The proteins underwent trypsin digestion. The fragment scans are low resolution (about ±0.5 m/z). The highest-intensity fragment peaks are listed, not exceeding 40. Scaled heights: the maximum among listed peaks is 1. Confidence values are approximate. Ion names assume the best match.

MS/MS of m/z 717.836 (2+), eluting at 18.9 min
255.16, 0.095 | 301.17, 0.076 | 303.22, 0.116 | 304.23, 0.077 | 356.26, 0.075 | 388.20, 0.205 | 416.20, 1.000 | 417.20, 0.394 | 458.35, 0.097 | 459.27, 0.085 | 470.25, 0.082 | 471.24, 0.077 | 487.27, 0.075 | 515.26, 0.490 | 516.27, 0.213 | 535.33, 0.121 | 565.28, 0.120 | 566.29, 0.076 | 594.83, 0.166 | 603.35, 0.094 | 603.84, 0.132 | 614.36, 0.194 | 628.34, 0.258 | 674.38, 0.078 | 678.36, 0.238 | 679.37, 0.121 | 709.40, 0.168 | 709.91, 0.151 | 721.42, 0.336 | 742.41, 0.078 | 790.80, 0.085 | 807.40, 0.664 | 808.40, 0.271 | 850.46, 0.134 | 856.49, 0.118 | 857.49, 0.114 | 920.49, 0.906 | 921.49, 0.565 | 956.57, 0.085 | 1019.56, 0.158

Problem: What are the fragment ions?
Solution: 303.22 is y2; 388.20 is a3; 416.20 is b3; 417.20 is b3 M+1; 487.27 is a4; 515.26 is b4; 516.27 is b4 M+1; 565.28 is y4; 603.35 is y9^2; 628.34 is b5; 678.36 is y5; 679.37 is y5 M+1; 807.40 is y6; 808.40 is y6 M+1; 920.49 is y7; 921.49 is y7 M+1; 1019.56 is y8

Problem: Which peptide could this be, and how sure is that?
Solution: DNWVIEIM(+15.99)DQR
Chance of being right: 99%
Other candidates: n/a

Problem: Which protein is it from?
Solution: Dolichyl-phosphate-mannose--protein mannosyltransferase 2 (PMT2, P31382), residues 456 to 466.

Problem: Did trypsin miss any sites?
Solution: None were missed.